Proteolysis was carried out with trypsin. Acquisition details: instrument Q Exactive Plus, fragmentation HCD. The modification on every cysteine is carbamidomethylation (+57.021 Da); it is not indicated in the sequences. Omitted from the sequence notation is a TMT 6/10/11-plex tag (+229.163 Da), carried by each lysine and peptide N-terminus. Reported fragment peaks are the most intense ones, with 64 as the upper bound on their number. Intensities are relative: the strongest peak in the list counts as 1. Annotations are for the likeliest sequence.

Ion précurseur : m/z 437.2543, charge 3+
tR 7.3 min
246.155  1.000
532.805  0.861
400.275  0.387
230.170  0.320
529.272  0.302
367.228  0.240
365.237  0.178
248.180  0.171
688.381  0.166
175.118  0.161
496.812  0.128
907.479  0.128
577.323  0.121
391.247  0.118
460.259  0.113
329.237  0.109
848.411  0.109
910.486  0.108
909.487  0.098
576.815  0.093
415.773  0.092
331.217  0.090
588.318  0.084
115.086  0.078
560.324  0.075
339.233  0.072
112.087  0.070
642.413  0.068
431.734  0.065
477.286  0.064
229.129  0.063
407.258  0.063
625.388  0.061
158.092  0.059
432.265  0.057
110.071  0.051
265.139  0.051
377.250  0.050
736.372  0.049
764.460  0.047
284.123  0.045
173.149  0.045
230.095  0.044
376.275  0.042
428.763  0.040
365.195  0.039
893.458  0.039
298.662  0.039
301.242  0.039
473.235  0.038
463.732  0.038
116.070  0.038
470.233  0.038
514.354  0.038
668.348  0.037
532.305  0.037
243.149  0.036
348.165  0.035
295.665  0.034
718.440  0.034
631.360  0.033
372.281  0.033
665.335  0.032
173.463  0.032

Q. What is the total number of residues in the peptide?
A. A total of 10 residues.

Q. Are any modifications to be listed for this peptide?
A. Negative.

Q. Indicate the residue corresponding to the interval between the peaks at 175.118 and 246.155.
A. The residue mass of alanine (A) is 71.037, which matches the gap of 71.037.

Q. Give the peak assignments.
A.
| m/z | ion |
|---|---|
| 112.087 | Imm-R-17 |
| 158.092 | y1-17 |
| 175.118 | y1 |
| 229.129 | y2-17 |
| 230.170 | tag ion |
| 246.155 | y2 |
| 265.139 | y5^2 |
| 284.123 | int. PAD |
| 301.242 | a1 |
| 329.237 | b1 |
| 372.281 | a2 |
| 391.247 | b5^2 |
| 400.275 | b2 |
| 529.272 | y5 |
| 532.805 | b8^2 |
| 625.388 | b4 |
| 665.335 | int. PQRPAD |
| 668.348 | y6-17 |
| 764.460 | b5-17 |
| 893.458 | y8-17 |
| 910.486 | y8 |

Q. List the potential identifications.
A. VAPQRPADAR
Confidence in the match: almost certain, 99%

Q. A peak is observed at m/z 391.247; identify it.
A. m/z 391.247 corresponds to b5^2, i.e. the first 5 residues (VAPQR), charge 2+.